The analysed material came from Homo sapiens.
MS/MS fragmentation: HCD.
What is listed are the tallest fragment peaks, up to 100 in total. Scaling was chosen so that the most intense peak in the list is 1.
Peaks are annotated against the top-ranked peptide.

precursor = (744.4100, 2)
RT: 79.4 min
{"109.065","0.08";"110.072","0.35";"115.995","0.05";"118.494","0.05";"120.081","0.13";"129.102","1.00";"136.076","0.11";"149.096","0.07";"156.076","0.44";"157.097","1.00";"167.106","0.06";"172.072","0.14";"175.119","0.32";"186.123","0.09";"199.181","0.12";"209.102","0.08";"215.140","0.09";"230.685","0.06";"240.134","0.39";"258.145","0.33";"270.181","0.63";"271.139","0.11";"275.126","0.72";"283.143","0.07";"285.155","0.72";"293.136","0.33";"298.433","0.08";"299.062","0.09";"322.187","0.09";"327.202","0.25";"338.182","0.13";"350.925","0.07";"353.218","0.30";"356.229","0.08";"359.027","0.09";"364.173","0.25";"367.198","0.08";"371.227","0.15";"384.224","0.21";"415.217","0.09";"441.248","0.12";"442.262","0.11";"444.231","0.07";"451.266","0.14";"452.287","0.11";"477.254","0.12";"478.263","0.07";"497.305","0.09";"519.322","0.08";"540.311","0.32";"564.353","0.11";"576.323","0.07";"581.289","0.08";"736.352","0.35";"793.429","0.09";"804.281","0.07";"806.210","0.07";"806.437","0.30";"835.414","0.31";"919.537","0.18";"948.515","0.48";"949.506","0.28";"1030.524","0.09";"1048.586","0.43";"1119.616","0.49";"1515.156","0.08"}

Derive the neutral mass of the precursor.
(m/z − 1.00728) × 2 = 1486.805 Da.

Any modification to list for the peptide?
Yes: carbamylation on the N-terminus and carbamidomethylation on C8.

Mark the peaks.
a1 at 129.102, b1 at 157.097, y2-H2O at 275.126, LGN internal at 285.155, b2 at 270.181, y8 at 948.515, y1 at 156.076, y6 at 736.352, immonium H at 110.072, y2 at 293.136, b5 at 540.311, y7 at 835.414, y3 at 364.173, b3 at 327.202, LGNV internal at 384.224, GN internal at 172.072, b4 at 441.248, y4 at 477.254, GNV internal at 271.139, LAH internal at 322.187, AH internal at 209.102, y5 at 576.323

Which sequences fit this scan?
{"(carb)-LLGNVLVC(cam)VLAHH": 0.99}

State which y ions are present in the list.
y1, y2, y3, y4, y5, y6, y7 and y8.

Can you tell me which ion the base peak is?
m/z 129.102 is due to a1, that is, the first residue (L), charge 1+, minus CO.